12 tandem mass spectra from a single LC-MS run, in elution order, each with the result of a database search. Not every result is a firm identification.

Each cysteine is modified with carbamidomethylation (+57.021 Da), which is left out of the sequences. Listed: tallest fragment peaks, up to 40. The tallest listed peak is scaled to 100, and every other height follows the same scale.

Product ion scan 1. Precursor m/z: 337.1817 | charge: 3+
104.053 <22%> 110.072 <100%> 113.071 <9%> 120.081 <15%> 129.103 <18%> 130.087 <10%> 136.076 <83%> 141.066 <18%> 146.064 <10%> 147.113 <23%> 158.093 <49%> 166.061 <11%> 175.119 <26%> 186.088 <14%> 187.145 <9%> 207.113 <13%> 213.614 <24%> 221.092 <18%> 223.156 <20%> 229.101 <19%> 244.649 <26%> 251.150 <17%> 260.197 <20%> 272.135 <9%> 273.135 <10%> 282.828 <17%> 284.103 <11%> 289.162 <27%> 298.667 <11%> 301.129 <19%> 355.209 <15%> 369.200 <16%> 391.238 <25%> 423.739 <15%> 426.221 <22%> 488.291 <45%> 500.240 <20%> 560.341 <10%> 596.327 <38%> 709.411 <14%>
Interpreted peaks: 175.12 is y1+ +R | 289.16 is y2+ +N | 426.22 is y3+ +H | 213.61 is y3++ | 596.33 is y5+ +GL | 298.67 is y5++ | 709.41 is y6+ +L | 355.21 is y6++ | 423.74 is y7++ +H | 282.83 is y7+++ | 301.13 is b2+ +YH | 158.09 is y1-NH3+ | 272.14 is y2-NH3+ | 273.14 is a2+ | 223.16 is internal-HL-CO | 251.15 is internal-HL | 110.07 is immonium H | 136.08 is immonium Y
Top hit: YHLGLHNR (99%)
PTMs: none | Neutral mass: 1008.523 Da

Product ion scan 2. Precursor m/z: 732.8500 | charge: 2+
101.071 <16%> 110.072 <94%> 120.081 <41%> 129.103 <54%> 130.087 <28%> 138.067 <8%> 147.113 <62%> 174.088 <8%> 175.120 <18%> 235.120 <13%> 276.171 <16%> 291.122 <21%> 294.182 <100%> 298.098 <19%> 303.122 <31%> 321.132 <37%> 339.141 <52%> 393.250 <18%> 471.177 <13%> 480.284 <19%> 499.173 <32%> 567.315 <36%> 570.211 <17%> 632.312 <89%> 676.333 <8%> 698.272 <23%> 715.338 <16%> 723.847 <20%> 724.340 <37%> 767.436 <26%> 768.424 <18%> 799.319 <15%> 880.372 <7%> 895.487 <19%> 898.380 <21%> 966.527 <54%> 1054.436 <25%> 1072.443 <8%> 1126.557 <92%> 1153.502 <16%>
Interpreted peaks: 147.11 is y1+ +K | 294.18 is y2+ +F | 393.25 is y3+ +V | 480.28 is y4+ +S | 567.32 is y5+ +S | 767.44 is y7+ +TV | 895.49 is y8+ +Q | 966.53 is y9+ +A | 1126.56 is y10+ +C | 632.31 is y11++ +H | 339.14 is b3+ +NSH | 499.17 is b4+ +C | 570.21 is b5+ +A | 698.27 is b6+ +Q | 799.32 is b7+ +T | 898.38 is b8+ +V | 1072.44 is b10+ +SS | 129.10 is y1-H2O+ | 130.09 is y1-NH3+ | 276.17 is y2-H2O+ | 321.13 is b3-H2O+ | 880.37 is b8-H2O+ | 1054.44 is b10-H2O+ | 1153.50 is b11-H2O+ | 174.09 is a2+ | 471.18 is a4+ | 723.85 is precursor-H2O++ | 724.34 is precursor-NH3++ | 298.10 is internal-HC | 101.07 is immonium Q | 110.07 is immonium H | 120.08 is immonium F
Top hit: NSHCAQTVSSVFK (99%)
PTMs: only the fixed ones | Neutral mass: 1463.685 Da

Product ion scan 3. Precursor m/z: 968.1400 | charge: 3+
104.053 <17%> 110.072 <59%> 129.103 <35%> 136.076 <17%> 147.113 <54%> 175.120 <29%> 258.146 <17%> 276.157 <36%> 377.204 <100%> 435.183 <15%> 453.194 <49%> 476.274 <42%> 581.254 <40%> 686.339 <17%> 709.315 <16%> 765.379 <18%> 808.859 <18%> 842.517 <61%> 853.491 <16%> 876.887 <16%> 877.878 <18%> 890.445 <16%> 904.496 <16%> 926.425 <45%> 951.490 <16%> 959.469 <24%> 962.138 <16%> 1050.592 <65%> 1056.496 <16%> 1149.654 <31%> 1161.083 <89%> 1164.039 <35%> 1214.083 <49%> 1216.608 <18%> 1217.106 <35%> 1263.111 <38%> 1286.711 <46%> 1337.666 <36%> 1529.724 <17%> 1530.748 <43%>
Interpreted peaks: 147.11 is y1+ +K | 276.16 is y2+ +E | 377.20 is y3+ +T | 476.27 is y4+ +V | 1050.59 is y9+ | 1149.65 is y10+ +V | 1286.71 is y11+ +H | 1161.08 is y20++ | 453.19 is b4+ | 581.25 is b5+ +Q | 709.32 is b7+ +GA | 876.89 is b15++ | 926.43 is b16++ +V | 1056.50 is b18++ +FI | 1164.04 is b20++ +SQ | 1263.11 is b22++ +VV | 129.10 is y1-H2O+ | 258.15 is y2-H2O+ | 1216.61 is y21-NH3++ | 435.18 is b4-H2O+ | 962.14 is precursor-NH3+++ | 104.05 is immonium M | 110.07 is immonium H | 1217.11 is y21-NH3++ 13C
Top hit: MPSHQGAEQQQQQHHVFISQVVTEK via the M+1 peak (90%)
PTMs: none | Neutral mass: 2901.398 Da (M+1 peak)

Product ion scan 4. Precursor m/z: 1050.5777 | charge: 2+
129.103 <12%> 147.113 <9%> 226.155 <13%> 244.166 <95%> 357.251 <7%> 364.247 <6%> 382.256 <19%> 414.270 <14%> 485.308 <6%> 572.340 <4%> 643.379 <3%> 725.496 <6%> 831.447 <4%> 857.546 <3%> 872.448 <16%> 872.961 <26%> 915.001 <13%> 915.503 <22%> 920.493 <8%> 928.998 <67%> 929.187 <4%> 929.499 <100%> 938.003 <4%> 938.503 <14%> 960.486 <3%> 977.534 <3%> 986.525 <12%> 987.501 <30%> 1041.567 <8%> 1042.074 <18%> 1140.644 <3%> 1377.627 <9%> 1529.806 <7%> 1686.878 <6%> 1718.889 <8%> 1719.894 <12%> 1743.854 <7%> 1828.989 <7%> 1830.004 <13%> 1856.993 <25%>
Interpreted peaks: 147.11 is y1+ +K | 244.17 is y2+ +P | 357.25 is y3+ +L | 414.27 is y4+ +G | 485.31 is y5+ +A | 572.34 is y6+ +S | 643.38 is y7+ +A | 831.45 is y9+ +TS | 960.49 is y10+ +E | 1718.89 is y18+ | 938.00 is y19++ +R | 986.53 is y20++ +P | 226.16 is b2+ +KP | 382.26 is b3+ +R | 857.55 is b8+ | 1140.64 is b11+ +GPE | 1686.88 is b17+ | 872.45 is b18++ +G | 1856.99 is b19+ +L | 929.00 is b19++ | 977.53 is b20++ +P | 129.10 is y1-H2O+ | 929.50 is y19-NH3++ | 364.25 is b3-H2O+ | 920.49 is b19-NH3++ | 1828.99 is a19+ | 1041.57 is precursor-H2O++ | 1042.07 is precursor-NH3++ | 1719.89 is y18+ 13C | 1830.00 is a19+ 13C
Top hit: KPRPPPALGPEETSASAGLPK (99%)
PTMs: none | Neutral mass: 2099.141 Da

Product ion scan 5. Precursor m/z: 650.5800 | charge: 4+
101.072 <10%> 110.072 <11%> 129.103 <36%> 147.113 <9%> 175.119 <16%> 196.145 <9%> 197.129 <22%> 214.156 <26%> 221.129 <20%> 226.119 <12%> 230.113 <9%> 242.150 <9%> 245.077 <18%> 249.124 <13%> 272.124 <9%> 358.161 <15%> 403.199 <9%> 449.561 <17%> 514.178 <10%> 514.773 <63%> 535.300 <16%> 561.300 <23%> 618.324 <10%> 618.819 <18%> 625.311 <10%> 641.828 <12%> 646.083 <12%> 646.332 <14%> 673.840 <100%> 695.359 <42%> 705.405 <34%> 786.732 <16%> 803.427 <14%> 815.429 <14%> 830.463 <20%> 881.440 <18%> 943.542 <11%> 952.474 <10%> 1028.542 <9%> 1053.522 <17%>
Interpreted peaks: 175.12 is y1+ +R | 535.30 is y4+ +NVF | 705.41 is y6+ +GI | 625.31 is y11++ | 673.84 is y12++ +P | 449.56 is y12+++ | 786.73 is y21+++ | 242.15 is b2+ +QL | 618.32 is b11-H2O++ | 618.82 is b11-NH3++ | 695.36 is b13-H2O++ | 101.07 is a1+ | 214.16 is a2+ | 646.08 is precursor-H2O++++ | 646.33 is precursor-NH3++++ | 197.13 is internal-VP | 230.11 is internal-TQ | 245.08 is internal-DE | 514.18 is internal-PGDED | 110.07 is immonium H
Top hit: QLTQTTHTDKVPGDEDKGINVFR (90%)
PTMs: none | Neutral mass: 2598.291 Da

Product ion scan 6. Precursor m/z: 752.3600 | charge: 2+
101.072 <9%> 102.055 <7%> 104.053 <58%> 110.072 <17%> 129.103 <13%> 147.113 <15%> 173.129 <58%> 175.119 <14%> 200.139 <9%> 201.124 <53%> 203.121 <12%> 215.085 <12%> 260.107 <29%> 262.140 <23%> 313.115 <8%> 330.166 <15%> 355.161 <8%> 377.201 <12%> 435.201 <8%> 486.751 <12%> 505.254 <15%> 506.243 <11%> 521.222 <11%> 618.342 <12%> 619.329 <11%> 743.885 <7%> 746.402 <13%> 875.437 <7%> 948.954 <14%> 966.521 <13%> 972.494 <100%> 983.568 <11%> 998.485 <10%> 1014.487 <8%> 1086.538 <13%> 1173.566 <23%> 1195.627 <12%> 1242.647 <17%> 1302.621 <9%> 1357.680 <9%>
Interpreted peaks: 175.12 is y1+ +R | 377.20 is y3+ +AM | 505.25 is y4+ +Q | 618.34 is y5+ +L | 746.40 is y6+ +Q | 875.44 is y7+ +E | 972.49 is y8+ +P | 486.75 is y8++ | 1086.54 is y9+ +N | 1173.57 is y10+ +S | 1302.62 is y11+ +E | 201.12 is b2+ +SL | 330.17 is b3+ +E | 998.49 is b9+ | 173.13 is a2+ | 355.16 is internal-PEQ | 101.07 is immonium Q | 102.06 is immonium E | 104.05 is immonium M
Top hit: SLESNPEQLQAMR via the M+1 peak (90%)
PTMs: none | Neutral mass: 1502.705 Da (M+1 peak)

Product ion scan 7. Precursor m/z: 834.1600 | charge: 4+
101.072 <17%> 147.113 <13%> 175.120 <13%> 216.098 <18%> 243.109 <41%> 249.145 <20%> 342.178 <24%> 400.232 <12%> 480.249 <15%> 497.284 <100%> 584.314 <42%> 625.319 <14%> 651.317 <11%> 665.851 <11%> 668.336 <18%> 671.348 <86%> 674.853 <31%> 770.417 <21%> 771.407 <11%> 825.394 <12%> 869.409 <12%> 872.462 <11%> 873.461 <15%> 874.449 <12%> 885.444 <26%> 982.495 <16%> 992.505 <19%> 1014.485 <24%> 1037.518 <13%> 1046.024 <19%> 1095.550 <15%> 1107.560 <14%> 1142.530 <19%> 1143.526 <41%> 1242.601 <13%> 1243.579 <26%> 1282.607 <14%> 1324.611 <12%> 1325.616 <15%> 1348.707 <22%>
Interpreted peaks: 175.12 is y1+ +R | 400.23 is y3+ +PQ | 497.28 is y4+ +P | 249.15 is y4++ | 584.31 is y5+ +S | 671.35 is y6+ +S | 770.42 is y7+ +V | 885.44 is y8+ +D | 1014.49 is y9+ +E | 1143.53 is y10+ +E | 1242.60 is y11+ +V | 625.32 is b11++ | 1348.71 is b12+ +V | 674.85 is b12++ | 874.45 is b16++ | 1046.02 is b19++ +QSQ | 1095.55 is b20++ +V | 480.25 is y4-NH3+ | 665.85 is b12-H2O++ | 771.41 is b14-H2O++ | 1037.52 is b19-NH3++ | 216.10 is internal-NT | 101.07 is immonium Q
Top hit: EPGRPTPTYHLVPNTSQSQVEEDVSSPPQR via the M+1 peak (90%)
PTMs: none | Neutral mass: 3332.611 Da (M+1 peak)

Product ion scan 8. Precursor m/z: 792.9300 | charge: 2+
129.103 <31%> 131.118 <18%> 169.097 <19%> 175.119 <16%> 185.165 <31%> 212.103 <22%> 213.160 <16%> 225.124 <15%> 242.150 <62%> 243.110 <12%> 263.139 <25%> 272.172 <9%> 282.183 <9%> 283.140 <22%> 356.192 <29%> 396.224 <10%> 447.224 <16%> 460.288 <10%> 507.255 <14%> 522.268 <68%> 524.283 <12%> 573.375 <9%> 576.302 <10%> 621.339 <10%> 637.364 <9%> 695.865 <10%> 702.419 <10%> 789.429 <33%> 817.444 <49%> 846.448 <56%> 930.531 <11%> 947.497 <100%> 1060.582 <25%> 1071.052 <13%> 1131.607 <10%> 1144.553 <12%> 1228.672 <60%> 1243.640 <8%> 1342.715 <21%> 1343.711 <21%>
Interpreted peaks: 175.12 is y1+ +R | 522.27 is y4+ +PYS | 621.34 is y5+ +V | 789.43 is y7+ +PA | 846.45 is y8+ +G | 947.50 is y9+ +T | 1060.58 is y10+ +I | 1228.67 is y12+ +PA | 1342.72 is y13+ +N | 242.15 is b2+ +LQ | 356.19 is b3+ +N | 524.28 is b5+ +PA | 637.36 is b6+ +I | 225.12 is b2-NH3+ | 507.26 is b5-NH3+ | 169.10 is internal-PA | 212.10 is internal-NP | 243.11 is internal-QN | 282.18 is internal-PAI | 283.14 is internal-NPA | 396.22 is internal-NPAI | 447.22 is internal-VPYS | 1343.71 is y13+ 13C
Top hit: LQNPAITGPAVPYSR via the M+1 peak (90%)
PTMs: none | Neutral mass: 1583.845 Da (M+1 peak)

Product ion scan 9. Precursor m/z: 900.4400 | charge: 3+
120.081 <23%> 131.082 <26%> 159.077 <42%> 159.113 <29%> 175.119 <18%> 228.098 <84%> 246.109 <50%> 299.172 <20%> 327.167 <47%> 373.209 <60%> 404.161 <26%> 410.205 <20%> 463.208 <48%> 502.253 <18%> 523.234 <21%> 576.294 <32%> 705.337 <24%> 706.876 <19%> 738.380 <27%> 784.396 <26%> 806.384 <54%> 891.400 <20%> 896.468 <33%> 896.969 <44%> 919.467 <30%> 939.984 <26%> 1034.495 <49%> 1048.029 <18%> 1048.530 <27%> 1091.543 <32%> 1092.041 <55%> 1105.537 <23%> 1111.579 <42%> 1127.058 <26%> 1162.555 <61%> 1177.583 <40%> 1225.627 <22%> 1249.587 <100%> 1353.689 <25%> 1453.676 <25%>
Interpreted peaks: 373.21 is y3+ +PEK | 502.25 is y4+ +E | 738.38 is y6+ +HV | 1111.58 is y9+ +PYL | 1225.63 is y10+ +N | 1353.69 is y11+ +Q | 896.47 is y15++ | 939.98 is y16++ +S | 1048.03 is y18++ +SE | 1091.54 is y19++ +S | 1127.06 is y20++ +A | 1177.58 is y21++ +T | 159.08 is b2+ +SA | 246.11 is b3+ +S | 228.10 is b3-H2O+ | 327.17 is b4-H2O+ | 131.08 is a2+ | 896.97 is y15++ 13C | 1048.53 is y18++ 13C | 1092.04 is y19++ 13C
Top hit: SASVTASSESPVEIQNPYLHVEPEK via the M+1 peak (90%)
PTMs: none | Neutral mass: 2698.298 Da (M+1 peak)

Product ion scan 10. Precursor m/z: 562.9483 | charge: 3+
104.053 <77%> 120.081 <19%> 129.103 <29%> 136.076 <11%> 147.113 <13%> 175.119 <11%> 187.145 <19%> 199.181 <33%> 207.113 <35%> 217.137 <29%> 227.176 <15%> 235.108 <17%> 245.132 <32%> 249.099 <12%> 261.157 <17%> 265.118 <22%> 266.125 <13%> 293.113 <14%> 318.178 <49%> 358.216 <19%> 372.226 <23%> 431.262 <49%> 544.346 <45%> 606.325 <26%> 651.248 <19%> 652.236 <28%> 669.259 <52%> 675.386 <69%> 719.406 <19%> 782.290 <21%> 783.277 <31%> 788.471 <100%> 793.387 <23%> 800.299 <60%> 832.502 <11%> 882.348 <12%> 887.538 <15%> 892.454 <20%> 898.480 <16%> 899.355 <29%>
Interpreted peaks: 147.11 is y1+ +K | 261.16 is y2+ +N | 318.18 is y3+ +G | 431.26 is y4+ +I | 544.35 is y5+ +L | 675.39 is y6+ +M | 788.47 is y7+ +I | 887.54 is y8+ +V | 266.13 is b2+ +QH | 669.26 is b6+ | 800.30 is b7+ +M | 129.10 is y1-H2O+ | 249.10 is b2-NH3+ | 651.25 is b6-H2O+ | 652.24 is b6-NH3+ | 782.29 is b7-H2O+ | 783.28 is b7-NH3+ | 882.35 is b8-NH3+ | 199.18 is internal-LI-CO | 217.14 is internal-IM-CO | 227.18 is internal-LI | 245.13 is internal-IM | 358.22 is internal-IML | 104.05 is immonium M
Top hit: QHSNSN(deam)MVIMLIGNK (65%) / QHSN(deam)SNMVIMLIGNK (30%)
These differ only in where the modification sits.
Neutral mass: 1685.823 Da

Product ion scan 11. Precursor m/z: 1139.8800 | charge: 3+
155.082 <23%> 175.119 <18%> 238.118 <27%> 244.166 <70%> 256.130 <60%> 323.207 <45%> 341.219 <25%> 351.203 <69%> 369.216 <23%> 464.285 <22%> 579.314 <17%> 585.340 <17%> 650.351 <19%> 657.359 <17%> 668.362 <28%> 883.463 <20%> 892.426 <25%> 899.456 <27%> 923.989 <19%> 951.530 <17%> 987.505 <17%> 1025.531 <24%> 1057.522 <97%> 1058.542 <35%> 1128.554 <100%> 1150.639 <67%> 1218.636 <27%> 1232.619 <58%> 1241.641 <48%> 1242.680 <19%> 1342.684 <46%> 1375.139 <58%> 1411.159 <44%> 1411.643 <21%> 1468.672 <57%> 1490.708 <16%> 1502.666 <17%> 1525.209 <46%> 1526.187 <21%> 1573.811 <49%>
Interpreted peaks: 244.17 is y2+ +PK | 585.34 is y6+ | 899.46 is y9+ +GQE | 1057.52 is y11+ +GT | 1128.55 is y12+ +A | 1241.64 is y13+ +L | 1342.68 is y14+ +T | 1411.16 is y29++ | 1468.67 is y30++ +D | 1525.21 is y31++ +L | 155.08 is b2+ +GP | 256.13 is b3+ +T | 369.22 is b4+ +I | 668.36 is b7+ +LDA | 238.12 is b3-H2O+ | 351.20 is b4-H2O+ | 464.29 is b5-H2O+ | 579.31 is b6-H2O+ | 650.35 is b7-H2O+ | 341.22 is a4+
Top hit: GPTILDAPN(deam)TEGAHGAEGAEWTLAGTGQEAQAAPK (90%)
PTMs: deamidation on N9 | Neutral mass: 3416.618 Da

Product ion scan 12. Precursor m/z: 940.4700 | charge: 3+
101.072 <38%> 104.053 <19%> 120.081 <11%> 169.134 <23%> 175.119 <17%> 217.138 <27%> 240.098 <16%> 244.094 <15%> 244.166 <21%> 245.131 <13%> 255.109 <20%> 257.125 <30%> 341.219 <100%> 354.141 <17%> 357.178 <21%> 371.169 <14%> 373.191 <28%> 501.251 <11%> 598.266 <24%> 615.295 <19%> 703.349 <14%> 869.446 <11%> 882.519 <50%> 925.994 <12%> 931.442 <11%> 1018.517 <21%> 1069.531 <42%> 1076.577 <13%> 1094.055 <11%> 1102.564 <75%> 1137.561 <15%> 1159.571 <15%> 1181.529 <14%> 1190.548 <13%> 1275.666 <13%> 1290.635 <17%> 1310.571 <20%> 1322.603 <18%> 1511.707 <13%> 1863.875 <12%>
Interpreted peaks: 244.17 is y2+ +PK | 341.22 is y3+ +P | 882.52 is y8+ | 1076.58 is y10+ +GH | 1275.67 is y12+ +AQ | 1018.52 is y19++ | 1102.56 is y21++ +PA | 1159.57 is y22++ +N | 245.13 is b2+ +LM | 373.19 is b3+ +Q | 501.25 is b4+ +Q | 615.30 is b5+ +N | 1094.06 is y21-NH3++ | 598.27 is b5-NH3+ | 217.14 is a2+ | 257.13 is internal-QQ | 371.17 is internal-QQN | 101.07 is immonium Q | 104.05 is immonium M | 120.08 is immonium F
Top hit: LMQQNPAGELEGFQAQGHPPSLFPPK via the M+1 peak (90%)
PTMs: none | Neutral mass: 2818.388 Da (M+1 peak)

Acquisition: The biological source of the sample is Homo sapiens. The sample: material: cell line. Digestion enzyme: trypsin. Which fragmentation method? HCD.